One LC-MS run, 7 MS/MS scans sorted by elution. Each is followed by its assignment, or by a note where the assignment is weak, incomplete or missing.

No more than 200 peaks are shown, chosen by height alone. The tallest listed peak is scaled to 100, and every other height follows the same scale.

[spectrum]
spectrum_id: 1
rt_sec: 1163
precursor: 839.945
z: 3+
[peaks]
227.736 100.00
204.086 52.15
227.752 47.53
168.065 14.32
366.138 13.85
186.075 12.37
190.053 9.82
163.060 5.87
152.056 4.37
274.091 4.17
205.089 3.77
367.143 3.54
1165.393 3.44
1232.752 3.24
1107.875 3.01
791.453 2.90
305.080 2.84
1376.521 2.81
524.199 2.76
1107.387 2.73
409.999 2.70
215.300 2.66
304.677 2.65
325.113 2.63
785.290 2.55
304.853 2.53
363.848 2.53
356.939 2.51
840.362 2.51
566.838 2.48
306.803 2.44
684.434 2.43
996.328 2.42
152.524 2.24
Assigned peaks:
ion	m/z
b1	190.053
b2	305.080
y4	524.199
y20²⁺	1107.387
y7	785.290
Ranked matches:
1) [Acetyl]-M[Oxidation]DPNC[Carbamidomethyl]SC[Carbamidomethyl]STGGSC[Carbamidomethyl]TC[Carbamidomethyl]SSSC[Carbamidomethyl]GC[Carbamidomethyl]K	0.60

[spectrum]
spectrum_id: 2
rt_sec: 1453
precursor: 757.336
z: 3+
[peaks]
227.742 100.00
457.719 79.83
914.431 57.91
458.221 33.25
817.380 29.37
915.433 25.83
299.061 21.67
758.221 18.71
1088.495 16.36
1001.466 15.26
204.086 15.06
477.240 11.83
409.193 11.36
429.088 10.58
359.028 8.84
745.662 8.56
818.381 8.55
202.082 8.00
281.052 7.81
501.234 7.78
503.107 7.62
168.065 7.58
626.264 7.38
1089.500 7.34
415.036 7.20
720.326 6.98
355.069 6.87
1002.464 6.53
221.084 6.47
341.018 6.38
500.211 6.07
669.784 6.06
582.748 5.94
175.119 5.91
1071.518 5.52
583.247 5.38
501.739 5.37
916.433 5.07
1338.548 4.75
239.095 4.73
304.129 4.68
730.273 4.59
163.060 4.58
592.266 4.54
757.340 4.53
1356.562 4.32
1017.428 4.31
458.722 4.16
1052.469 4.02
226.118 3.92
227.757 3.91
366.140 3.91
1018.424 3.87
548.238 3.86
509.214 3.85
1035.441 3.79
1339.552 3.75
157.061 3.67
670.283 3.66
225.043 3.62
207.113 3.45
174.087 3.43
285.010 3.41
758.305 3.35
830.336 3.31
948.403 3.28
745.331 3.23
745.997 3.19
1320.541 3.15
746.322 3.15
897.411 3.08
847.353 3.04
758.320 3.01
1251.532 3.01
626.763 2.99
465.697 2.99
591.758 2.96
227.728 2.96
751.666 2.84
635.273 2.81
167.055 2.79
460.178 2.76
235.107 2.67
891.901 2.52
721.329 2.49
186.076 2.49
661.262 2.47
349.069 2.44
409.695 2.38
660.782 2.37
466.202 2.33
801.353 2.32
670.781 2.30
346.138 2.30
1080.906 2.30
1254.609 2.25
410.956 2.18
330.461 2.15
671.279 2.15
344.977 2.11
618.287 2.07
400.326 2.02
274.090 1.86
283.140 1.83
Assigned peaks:
ion	m/z
y8²⁺	457.719
y8	914.431
y8²⁺ 13C	458.221
y7	817.380
y8 13C	915.433
y10	1088.495
y9	1001.466
y4	477.240
y7²⁺	409.193
y7 13C	818.381
b2	202.082
y9²⁺	501.234
y10 13C	1089.500
y6	720.326
y9 13C	1002.464
y1	175.119
y9²⁺ 13C	501.739
y8 13C2	916.433
b14-H2O	1338.548
b8-H2O	730.273
y5	592.266
b14	1356.562
b11-H2O	1017.428
y8²⁺ 13C2	458.722
int PQ	226.118
b11-H2O 13C	1018.424
b11	1035.441
b14-H2O 13C	1339.552
int SF-CO	207.113
a2	174.087
b9-NH3	830.336
b10	948.403
y8-NH3	897.411
b9	847.353
b13-H2O	1251.532
p-NH3³⁺	751.666
b5	460.178
int SF	235.107
y6 13C	721.329
y7²⁺ 13C	409.695
b4	346.138
y11²⁺	618.287
Ranked matches:
1) NSGSNNSSVTSFSSPPQDSSQR	0.99

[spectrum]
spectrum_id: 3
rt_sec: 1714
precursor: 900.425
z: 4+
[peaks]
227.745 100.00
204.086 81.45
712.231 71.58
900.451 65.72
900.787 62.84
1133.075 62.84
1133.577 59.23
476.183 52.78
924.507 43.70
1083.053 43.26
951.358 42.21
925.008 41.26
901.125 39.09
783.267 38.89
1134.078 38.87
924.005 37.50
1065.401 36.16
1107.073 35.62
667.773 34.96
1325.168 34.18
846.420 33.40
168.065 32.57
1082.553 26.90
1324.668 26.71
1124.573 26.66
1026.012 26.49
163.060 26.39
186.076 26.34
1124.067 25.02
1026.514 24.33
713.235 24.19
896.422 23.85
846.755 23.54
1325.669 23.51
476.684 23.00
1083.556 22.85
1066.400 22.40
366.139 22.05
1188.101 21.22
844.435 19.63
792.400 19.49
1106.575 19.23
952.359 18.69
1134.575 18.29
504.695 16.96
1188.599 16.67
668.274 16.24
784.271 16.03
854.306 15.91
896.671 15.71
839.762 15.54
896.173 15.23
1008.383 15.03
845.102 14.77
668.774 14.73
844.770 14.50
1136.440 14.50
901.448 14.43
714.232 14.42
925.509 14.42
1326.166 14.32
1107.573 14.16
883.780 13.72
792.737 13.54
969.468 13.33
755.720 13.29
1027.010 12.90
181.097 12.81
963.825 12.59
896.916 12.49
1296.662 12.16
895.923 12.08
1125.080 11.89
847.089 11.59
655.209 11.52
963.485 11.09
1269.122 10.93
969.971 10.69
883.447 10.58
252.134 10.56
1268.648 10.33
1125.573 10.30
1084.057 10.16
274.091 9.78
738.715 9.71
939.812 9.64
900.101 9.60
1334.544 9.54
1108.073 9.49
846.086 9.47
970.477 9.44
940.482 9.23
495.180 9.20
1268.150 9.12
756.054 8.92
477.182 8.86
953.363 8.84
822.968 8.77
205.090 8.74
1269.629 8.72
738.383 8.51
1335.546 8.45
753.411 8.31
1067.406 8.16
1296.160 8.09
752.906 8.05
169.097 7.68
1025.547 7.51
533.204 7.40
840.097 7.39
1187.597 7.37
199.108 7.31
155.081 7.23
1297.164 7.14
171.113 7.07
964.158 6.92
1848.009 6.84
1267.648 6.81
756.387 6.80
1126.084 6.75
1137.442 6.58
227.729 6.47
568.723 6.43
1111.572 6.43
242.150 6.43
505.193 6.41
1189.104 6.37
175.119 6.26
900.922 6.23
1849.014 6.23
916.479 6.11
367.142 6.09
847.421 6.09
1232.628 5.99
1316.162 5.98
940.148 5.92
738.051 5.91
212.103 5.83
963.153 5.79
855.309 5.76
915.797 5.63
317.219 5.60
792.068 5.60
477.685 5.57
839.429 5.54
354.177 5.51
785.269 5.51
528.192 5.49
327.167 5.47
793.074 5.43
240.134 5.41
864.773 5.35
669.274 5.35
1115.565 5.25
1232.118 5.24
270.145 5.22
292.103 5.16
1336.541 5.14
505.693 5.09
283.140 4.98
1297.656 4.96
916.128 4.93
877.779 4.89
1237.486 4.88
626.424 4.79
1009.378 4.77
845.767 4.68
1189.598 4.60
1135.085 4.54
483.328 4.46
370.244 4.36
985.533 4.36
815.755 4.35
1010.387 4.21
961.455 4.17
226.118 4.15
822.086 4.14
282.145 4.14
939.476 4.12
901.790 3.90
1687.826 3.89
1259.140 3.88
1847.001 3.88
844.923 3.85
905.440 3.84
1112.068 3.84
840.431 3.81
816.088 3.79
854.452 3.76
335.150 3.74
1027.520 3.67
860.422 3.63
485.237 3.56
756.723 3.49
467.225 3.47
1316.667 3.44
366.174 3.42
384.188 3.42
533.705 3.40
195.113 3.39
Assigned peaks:
ion	m/z
y5	712.231
b22²⁺	1133.075
b22²⁺ 13C	1133.577
y8²⁺	476.183
b21²⁺ 13C	1083.053
y8	951.358
y6	783.267
b22²⁺ 13C2	1134.078
y10	1065.401
y13²⁺	667.773
b27²⁺ 13C	1325.168
b21²⁺	1082.553
b27²⁺	1324.668
b22-H2O²⁺ 13C	1124.573
b20²⁺	1026.012
b22-H2O²⁺	1124.067
b20²⁺ 13C	1026.514
y5 13C	713.235
p-NH3⁴⁺ 13C	896.422
b27²⁺ 13C2	1325.669
y8²⁺ 13C	476.684
b21²⁺ 13C2	1083.556
y10 13C	1066.400
y8 13C	952.359
b22²⁺ 13C3	1134.575
y9²⁺	504.695
y13²⁺ 13C	668.274
y6 13C	784.271
y7	854.306
p-NH3⁴⁺ 13C2	896.671
p-NH3⁴⁺	896.173
y9	1008.383
y13²⁺ 13C2	668.774
y11	1136.440
y5 13C2	714.232
b27²⁺ 13C3	1326.166
b27³⁺ 13C	883.780
b19²⁺	969.468
b22³⁺	755.720
b20²⁺ 13C2	1027.010
int TP-H2O	181.097
b30³⁺ 13C2	963.825
p-NH3⁴⁺ 13C3	896.916
b26²⁺ 13C	1296.662
p-H2O⁴⁺	895.923
b22-H2O²⁺ 13C2	1125.080
y4	655.209
b30³⁺ 13C	963.485
b19²⁺ 13C	969.971
b27³⁺	883.447
int PTA-H2O	252.134
b25²⁺ 13C2	1268.648
b22-H2O²⁺ 13C3	1125.573
b21²⁺ 13C3	1084.057
b29³⁺ 13C	939.812
y13	1334.544
b19²⁺ 13C2	970.477
b29³⁺ 13C3	940.482
y3	495.180
b25²⁺ 13C	1268.150
b22³⁺ 13C	756.054
y8²⁺ 13C2	477.182
y8 13C2	953.363
y13 13C	1335.546
y10 13C2	1067.406
b26²⁺	1296.160
int PA	169.097
y10²⁺	533.204
int TP	199.108
int GP	155.081
b26²⁺ 13C2	1297.164
int LG	171.113
b30³⁺ 13C3	964.158
b25²⁺	1267.648
b22³⁺ 13C2	756.387
y11 13C	1137.442
y11²⁺	568.723
int LQ	242.150
y9²⁺ 13C	505.193
y1	175.119
b24²⁺ 13C	1232.628
b27-NH3²⁺	1316.162
b29³⁺ 13C2	940.148
int GGP	212.103
b30³⁺	963.153
y7 13C	855.309
b28³⁺	915.797
y8²⁺ 13C3	477.685
y6 13C2	785.269
int PTAG	327.167
int PAA	240.134
y13²⁺ 13C3	669.274
b24²⁺	1232.118
int PTA	270.145
y13 13C2	1336.541
y9²⁺ 13C2	505.693
int AGGP	283.140
b26²⁺ 13C3	1297.656
b28³⁺ 13C	916.128
y12	1237.486
y9 13C	1009.378
b4	483.328
b3	370.244
b9	985.533
y9 13C2	1010.387
int GPA	226.118
b29³⁺	939.476
b25-NH3²⁺	1259.140
y2	335.150
b20²⁺ 13C3	1027.520
b22³⁺ 13C3	756.723
b27-NH3²⁺ 13C	1316.667
int PTAGG	384.188
y10²⁺ 13C	533.705
Ranked matches:
1) KLQLGTSQEGQGQTASHGELLTPTAGGPAAGC[Carbamidomethyl]C[Carbamidomethyl]C[Carbamidomethyl]R	0.98

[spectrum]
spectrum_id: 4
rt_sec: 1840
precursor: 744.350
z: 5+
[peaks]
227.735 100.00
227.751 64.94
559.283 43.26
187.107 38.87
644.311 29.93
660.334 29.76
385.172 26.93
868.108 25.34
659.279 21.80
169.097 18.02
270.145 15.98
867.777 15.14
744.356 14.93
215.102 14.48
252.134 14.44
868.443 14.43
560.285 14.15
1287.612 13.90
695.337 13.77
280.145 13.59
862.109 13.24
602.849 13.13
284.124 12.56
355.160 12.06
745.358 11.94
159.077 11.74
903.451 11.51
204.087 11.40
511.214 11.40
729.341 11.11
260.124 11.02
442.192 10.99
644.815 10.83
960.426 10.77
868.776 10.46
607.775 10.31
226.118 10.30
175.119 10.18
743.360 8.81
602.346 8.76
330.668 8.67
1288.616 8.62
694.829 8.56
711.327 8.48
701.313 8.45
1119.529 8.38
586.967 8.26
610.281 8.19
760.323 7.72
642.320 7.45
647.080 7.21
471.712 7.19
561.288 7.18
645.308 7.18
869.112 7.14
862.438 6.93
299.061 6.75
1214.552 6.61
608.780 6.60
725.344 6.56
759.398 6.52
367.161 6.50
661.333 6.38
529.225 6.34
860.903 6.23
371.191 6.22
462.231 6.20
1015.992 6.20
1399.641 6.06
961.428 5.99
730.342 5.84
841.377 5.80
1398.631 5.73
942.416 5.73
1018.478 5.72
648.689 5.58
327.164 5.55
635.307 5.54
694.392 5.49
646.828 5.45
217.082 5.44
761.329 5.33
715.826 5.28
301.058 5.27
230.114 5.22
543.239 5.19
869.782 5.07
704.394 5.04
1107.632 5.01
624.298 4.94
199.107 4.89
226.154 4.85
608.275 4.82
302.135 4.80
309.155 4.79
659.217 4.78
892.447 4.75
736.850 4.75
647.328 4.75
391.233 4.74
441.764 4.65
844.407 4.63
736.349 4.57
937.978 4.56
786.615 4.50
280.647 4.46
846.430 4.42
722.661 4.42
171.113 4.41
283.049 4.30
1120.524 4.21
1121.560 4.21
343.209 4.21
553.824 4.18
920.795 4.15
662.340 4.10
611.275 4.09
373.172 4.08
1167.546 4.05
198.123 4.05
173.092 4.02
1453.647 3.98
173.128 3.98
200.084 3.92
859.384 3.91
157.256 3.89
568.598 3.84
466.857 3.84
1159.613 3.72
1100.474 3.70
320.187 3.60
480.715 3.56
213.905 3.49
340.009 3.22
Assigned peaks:
ion	m/z
y5	559.283
y13²⁺	644.311
y6	660.334
int PATD	385.172
int ATP	270.145
int ATP-H2O	252.134
y5 13C	560.285
y13	1287.612
y14²⁺ 13C	695.337
y5²⁺	280.145
b2	159.077
y9	903.451
b3	260.124
int PATDG	442.192
y13²⁺ 13C	644.815
b11	960.426
y1	175.119
y6²⁺	330.668
y13 13C	1288.616
y14²⁺	694.829
b8	701.313
y11	1119.529
y6-H2O	642.320
y5 13C2	561.288
y7	759.398
y6 13C	661.333
int PATDGS	529.225
int TPAT	371.191
y4	462.231
b11 13C	961.428
b11-H2O	942.416
y10	1018.478
y13-H2O²⁺	635.307
y5²⁺ 13C	280.647
y8	846.430
y11 13C	1120.524
y6 13C2	662.340
int DGSI	373.172
b10	859.384
Ranked matches:
1) SATPATDGSATPATDGSVTPATDGSITPATDGSVTPATDR	0.90

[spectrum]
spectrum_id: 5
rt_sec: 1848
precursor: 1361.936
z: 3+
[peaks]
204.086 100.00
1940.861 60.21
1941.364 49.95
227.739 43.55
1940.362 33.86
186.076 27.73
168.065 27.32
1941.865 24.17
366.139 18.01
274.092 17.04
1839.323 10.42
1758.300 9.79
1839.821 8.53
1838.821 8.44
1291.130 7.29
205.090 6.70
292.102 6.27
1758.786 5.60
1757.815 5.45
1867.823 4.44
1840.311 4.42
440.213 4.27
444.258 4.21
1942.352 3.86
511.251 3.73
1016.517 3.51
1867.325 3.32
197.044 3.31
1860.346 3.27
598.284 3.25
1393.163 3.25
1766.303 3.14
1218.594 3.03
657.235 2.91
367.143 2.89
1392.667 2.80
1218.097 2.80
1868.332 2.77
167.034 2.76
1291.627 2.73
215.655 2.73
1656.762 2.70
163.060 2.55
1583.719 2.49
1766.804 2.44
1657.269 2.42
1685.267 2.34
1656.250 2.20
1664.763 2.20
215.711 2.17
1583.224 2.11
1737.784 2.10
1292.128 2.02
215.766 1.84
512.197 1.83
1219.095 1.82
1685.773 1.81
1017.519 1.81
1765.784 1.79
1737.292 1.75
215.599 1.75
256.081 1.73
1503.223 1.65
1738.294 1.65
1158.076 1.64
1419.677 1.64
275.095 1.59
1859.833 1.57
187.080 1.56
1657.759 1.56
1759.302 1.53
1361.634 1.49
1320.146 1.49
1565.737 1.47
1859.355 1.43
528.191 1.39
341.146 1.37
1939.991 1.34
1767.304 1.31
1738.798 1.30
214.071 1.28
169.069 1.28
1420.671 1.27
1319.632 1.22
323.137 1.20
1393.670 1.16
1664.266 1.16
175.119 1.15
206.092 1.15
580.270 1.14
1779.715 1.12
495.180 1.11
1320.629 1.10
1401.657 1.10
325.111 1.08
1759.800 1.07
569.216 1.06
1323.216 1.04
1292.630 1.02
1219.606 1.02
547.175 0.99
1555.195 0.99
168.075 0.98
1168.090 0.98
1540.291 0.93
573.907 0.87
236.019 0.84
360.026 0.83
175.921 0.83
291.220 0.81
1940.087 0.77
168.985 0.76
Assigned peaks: no ion series assigned
Ranked matches: no confident match

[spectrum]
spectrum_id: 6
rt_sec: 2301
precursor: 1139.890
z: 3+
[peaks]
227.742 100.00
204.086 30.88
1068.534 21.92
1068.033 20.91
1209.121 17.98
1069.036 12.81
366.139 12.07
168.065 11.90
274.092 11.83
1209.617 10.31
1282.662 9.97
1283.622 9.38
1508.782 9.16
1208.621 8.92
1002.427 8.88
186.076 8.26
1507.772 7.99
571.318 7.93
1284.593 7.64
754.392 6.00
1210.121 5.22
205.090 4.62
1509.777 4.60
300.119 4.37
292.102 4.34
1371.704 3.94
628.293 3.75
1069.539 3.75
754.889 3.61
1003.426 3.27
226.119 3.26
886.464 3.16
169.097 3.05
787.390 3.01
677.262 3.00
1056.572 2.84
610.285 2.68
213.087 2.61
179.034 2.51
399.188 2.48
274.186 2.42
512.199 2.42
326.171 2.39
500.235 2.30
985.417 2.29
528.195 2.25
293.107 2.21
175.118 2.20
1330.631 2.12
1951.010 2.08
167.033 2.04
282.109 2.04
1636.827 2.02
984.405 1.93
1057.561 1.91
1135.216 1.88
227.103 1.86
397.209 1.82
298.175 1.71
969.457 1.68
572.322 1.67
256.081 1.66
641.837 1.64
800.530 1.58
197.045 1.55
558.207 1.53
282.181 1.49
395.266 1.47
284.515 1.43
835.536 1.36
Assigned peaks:
ion	m/z
y20²⁺ 13C	1068.534
y20²⁺	1068.033
y23²⁺ 13C	1209.121
y20²⁺ 13C2	1069.036
y23²⁺ 13C2	1209.617
y12	1282.662
y14 13C	1508.782
y23²⁺	1208.621
b9	1002.427
y14	1507.772
y5	571.318
y14²⁺	754.392
y23²⁺ 13C3	1210.121
y14 13C2	1509.777
int PSD	300.119
int PSDVTQ	628.293
y20²⁺ 13C3	1069.539
y14²⁺ 13C	754.889
b9 13C	1003.426
y8	886.464
y7	787.390
b6	677.262
y10	1056.572
int PSDV	399.188
y2	274.186
int PDI	326.171
int PSDVT	500.235
b9-H2O 13C	985.417
y1	175.118
int PSD-H2O	282.109
b9-H2O	984.405
int DIPA	397.209
int IPS	298.175
y5 13C	572.322
y12²⁺	641.837
b5-H2O	558.207
int IPA	282.181
int IPAI	395.266
Ranked matches:
1) EESTETPDIPAIPSDVTQPQPEAVVSEPAEVR	0.90

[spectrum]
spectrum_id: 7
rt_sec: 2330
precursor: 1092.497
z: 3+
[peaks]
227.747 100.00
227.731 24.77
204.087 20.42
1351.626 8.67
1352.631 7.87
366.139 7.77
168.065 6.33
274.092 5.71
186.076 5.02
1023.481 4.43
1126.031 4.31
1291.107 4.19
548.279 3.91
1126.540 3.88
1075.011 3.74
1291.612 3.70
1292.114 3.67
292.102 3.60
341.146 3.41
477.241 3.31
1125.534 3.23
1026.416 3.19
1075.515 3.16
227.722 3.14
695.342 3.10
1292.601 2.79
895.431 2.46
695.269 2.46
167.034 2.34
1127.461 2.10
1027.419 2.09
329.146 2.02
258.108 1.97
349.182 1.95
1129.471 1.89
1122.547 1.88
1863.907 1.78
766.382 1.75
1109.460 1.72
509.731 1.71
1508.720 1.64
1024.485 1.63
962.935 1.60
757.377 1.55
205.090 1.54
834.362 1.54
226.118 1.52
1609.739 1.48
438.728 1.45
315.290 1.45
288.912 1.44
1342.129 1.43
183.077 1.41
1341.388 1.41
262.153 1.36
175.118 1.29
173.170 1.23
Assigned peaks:
ion	m/z
y13	1351.626
y13 13C	1352.631
y9	1023.481
y22²⁺ 13C	1126.031
y25²⁺	1291.107
y5	548.279
y22²⁺ 13C2	1126.540
y21²⁺	1075.011
y25²⁺ 13C	1291.612
y25²⁺ 13C2	1292.114
int PQD	341.146
y4	477.241
y22²⁺	1125.534
b10	1026.416
y21²⁺ 13C	1075.515
y6	695.342
y8	895.431
b7	695.269
b11	1127.461
b10 13C	1027.419
b4-H2O	329.146
b3-H2O	258.108
y3	349.182
y10	1122.547
y7	766.382
b11-H2O	1109.460
y9 13C	1024.485
y2	262.153
y1	175.118
Ranked matches:
1) STSAC[Carbamidomethyl]STPAYTPQDSLTGVGGDVQEAFAQSSR	0.90

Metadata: The peptides come from proteins digested with trypsin. Precursor fragmentation: HCD.